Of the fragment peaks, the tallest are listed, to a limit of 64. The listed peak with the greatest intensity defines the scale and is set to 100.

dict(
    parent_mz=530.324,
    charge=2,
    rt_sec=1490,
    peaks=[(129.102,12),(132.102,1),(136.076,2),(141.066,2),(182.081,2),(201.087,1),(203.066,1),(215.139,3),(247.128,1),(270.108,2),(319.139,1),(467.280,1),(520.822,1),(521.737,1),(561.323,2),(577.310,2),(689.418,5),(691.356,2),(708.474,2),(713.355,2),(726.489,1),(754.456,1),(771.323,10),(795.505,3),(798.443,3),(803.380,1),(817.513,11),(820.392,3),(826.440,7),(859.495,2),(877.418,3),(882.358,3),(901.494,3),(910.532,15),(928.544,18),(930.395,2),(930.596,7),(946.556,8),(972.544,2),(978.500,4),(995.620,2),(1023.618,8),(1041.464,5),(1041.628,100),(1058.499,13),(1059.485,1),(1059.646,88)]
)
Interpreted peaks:
| m/z | ion |
|---|---|
| 132.102 | y1 +L |
| 247.128 | y2 +D |
| 561.323 | y5 +KVS |
| 689.418 | y6 +K |
| 817.513 | y7 +K |
| 930.596 | y8 +L |
| 726.489 | b6 |
| 928.544 | b8 +SD |
| 708.474 | b6-H2O |
| 795.505 | b7-H2O |
| 910.532 | b8-H2O |
| 215.139 | a2 |
| 1059.646 | p |
Leading candidate: ELKKKVSDL (prob. 0.99)
Chemical formula: C47H86N12O15; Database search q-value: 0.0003; Protein: CDK5 regulatory subunit-associated protein 2 (CDK5RAP2, Q96SN8); Protein positions: 652-660; Organism: Homo sapiens; Neutral mass: 1058.633 Da; Order taken from the database: K5-V6

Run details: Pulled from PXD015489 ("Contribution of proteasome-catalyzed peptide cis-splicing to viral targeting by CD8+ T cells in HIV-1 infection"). Species: Homo sapiens. Sample conditions: strain: C8166; material: T cell line cells; treatment: uninfected; extract: HLA class I-bound peptides (W6/32 immunoprecipitation). Digestion protocol: none (no protease). Tandem mass spectra were obtained on Orbitrap Fusion Lumos.